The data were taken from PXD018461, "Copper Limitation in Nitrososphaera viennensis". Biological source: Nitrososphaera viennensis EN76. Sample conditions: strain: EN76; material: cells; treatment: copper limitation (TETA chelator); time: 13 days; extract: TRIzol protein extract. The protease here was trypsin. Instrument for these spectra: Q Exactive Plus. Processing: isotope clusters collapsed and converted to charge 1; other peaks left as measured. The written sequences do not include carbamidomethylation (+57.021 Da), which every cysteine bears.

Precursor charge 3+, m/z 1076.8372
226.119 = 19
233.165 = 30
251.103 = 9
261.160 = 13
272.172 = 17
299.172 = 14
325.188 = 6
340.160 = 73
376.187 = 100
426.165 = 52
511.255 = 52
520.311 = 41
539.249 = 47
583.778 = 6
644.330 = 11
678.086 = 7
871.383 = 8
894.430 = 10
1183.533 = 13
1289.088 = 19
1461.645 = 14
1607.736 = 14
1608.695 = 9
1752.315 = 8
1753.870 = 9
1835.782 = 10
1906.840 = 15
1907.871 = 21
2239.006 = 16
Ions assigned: y6 at 644.330, y8 +SY at 894.430, y11 +AMS at 1183.533, y14 +FNY at 1607.736, y17 +AEV at 1906.840, y23++ at 1289.088, b2 +IF at 261.160, b3 +D at 376.187, b4 +Y at 539.249, a2 at 233.165, a4 at 511.255, int(PQ) at 226.119, int(SY) at 251.103, int(PQN) at 340.160, int(FDY) at 426.165
Proposed peptides:
1. IFDYIPQNPAYAEVFNYAMSSYSATHTK | high
Error: -0.4 ppm | Explained intensity: 72% | Bonds covered: 9 of 27 | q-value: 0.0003 | Precursor neutral mass: 3227.490 Da | Residues the ladder does not order: I1-F2, P6-Y11, A12-V14, F15-Y17, A18-S20, S21-Y22, S23-K28